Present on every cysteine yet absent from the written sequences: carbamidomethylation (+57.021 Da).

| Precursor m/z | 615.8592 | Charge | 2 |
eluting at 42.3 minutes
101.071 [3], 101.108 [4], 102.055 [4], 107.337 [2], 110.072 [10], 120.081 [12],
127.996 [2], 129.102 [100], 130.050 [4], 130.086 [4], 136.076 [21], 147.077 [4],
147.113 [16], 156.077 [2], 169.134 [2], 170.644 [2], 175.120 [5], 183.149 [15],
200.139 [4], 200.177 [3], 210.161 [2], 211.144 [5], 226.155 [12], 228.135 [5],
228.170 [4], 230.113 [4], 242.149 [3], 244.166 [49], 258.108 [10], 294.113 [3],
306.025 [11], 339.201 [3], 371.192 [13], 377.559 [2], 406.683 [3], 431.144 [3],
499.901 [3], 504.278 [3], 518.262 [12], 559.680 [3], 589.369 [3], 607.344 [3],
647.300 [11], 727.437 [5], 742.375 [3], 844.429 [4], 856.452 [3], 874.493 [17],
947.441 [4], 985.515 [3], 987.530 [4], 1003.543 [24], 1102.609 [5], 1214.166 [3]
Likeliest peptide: KVEFIQELPK
Estimated probability: 99%
Modifications: none | Precursor error: +1.5 ppm | Matched intensity: 66% | Bond coverage: 6 of 9 | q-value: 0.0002 | Protein match: Acyl-coenzyme A synthetase ACSM3, mitochondrial (ACSM3, Q53FZ2) | Protein positions: 558-567 | Observed mass: 1229.704 Da | Stretches of unproven order: I5-L8
Annotated peaks:
101.071 [3] (immonium Q), 101.108 [4] (a1), 102.055 [4] (immonium E), 107.337 [2] (n/a), 110.072 [10] (n/a), 120.081 [12] (immonium F),
127.996 [2] (n/a), 129.102 [100] (y1-H2O), 130.050 [4] (n/a), 130.086 [4] (y1-NH3), 136.076 [21] (n/a), 147.077 [4] (n/a),
147.113 [16] (y1), 156.077 [2] (n/a), 169.134 [2] (n/a), 170.644 [2] (n/a), 175.120 [5] (n/a), 183.149 [15] (n/a),
200.139 [4] (n/a), 200.177 [3] (a2), 210.161 [2] (b2-H2O), 211.144 [5] (b2-NH3), 226.155 [12] (y2-H2O), 228.135 [5] (n/a),
228.170 [4] (b2), 230.113 [4] (n/a), 242.149 [3] (n/a), 244.166 [49] (y2), 258.108 [10] (n/a), 294.113 [3] (n/a),
306.025 [11] (n/a), 339.201 [3] (b3-H2O), 371.192 [13] (int. IQE), 377.559 [2] (n/a), 406.683 [3] (n/a), 431.144 [3] (n/a),
499.901 [3] (n/a), 504.278 [3] (b4), 518.262 [12] (int. EFIQ), 559.680 [3] (n/a), 589.369 [3] (n/a), 607.344 [3] (prec-NH3++),
647.300 [11] (n/a), 727.437 [5] (y6), 742.375 [3] (n/a), 844.429 [4] (n/a), 856.452 [3] (b7-H2O), 874.493 [17] (y7),
947.441 [4] (n/a), 985.515 [3] (n/a), 987.530 [4] (n/a), 1003.543 [24] (y8), 1102.609 [5] (y9), 1214.166 [3] (n/a)

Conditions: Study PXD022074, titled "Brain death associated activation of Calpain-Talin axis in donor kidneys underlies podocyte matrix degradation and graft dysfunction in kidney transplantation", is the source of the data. Biological source: Homo sapiens. Sample details: run type: fraction series; material: kidney cortex biopsy, pooled; fraction: gel slice 12. Proteins were proteolysed with trypsin. Mass spectrometer: Q Exactive HF.